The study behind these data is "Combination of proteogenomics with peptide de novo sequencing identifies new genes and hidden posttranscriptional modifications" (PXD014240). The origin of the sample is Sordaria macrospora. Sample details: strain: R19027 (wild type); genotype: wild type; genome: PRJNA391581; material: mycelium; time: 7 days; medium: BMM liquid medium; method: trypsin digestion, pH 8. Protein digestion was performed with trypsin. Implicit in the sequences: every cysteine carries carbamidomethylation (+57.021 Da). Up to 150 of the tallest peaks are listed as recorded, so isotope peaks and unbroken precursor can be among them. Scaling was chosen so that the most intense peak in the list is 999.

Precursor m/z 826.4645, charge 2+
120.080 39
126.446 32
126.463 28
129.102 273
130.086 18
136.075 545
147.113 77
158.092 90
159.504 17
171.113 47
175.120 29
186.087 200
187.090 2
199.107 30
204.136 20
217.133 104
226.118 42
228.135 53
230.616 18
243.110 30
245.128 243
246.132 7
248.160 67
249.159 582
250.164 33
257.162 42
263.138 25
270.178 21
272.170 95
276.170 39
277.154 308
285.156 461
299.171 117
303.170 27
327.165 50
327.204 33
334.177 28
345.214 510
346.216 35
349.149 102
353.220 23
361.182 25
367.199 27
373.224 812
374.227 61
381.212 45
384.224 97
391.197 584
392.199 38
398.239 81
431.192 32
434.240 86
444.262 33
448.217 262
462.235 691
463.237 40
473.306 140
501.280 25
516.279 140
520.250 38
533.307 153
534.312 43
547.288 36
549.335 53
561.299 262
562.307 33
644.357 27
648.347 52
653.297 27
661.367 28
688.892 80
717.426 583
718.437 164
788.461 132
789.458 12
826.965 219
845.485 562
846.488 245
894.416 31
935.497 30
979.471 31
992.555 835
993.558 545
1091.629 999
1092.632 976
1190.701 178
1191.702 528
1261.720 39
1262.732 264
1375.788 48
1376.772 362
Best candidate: YINAVVFGAPFKPTK (99%)
Mods: none
Molecular formula: C81H122N18O19
Calculated monoisotopic mass: 1650.9134 Da
Precursor error: +0.7 ppm
Intensity explained: 80%
Bonds covered: 12 of 14
Taxon: Sordaria macrospora
Precursor neutral mass: 1650.914 Da
Identified fragments:
m/z 1091.629: y10
m/z 1092.632: y10 iso1
m/z 992.555: y9
m/z 373.224: int PFK
m/z 462.235: b4
m/z 391.197: b3
m/z 717.426: y6
m/z 249.159: a2
m/z 845.485: y8
m/z 136.075: Y immonium
m/z 993.558: y9 iso1
m/z 345.214: y3
m/z 285.156: int NAV
m/z 277.154: b2
m/z 129.102: y1-H2O
m/z 561.299: b5
m/z 846.488: y8 iso1
m/z 245.128: int PF
m/z 186.087: int NA
m/z 1190.701: y11
m/z 533.307: a5
m/z 473.306: y4
m/z 788.461: y7
m/z 299.171: int INA
m/z 217.133: int PF-CO
m/z 384.224: int NAVV
m/z 158.092: int NA-CO
m/z 434.240: a4
m/z 398.239: int INAV
m/z 147.113: y1
m/z 248.160: y2
m/z 374.227: int PFK iso1
m/z 228.135: int IN
m/z 1375.788: y13
m/z 171.113: int AV
m/z 534.312: a5 iso1
m/z 226.118: int GAP
m/z 463.237: b4 iso1
m/z 120.080: F immonium
m/z 1261.720: y12
m/z 276.170: int FK
m/z 392.199: b3 iso1
m/z 346.216: y3 iso1
m/z 327.204: y3-H2O
m/z 562.307: b5 iso1
m/z 250.164: a2 iso1
m/z 444.262: int APFK
m/z 199.107: int PT
m/z 935.497: b9
m/z 270.178: int AVV
m/z 130.086: y1-NH3
m/z 789.458: y7 iso1
m/z 246.132: int PF iso1
m/z 187.090: int NA iso1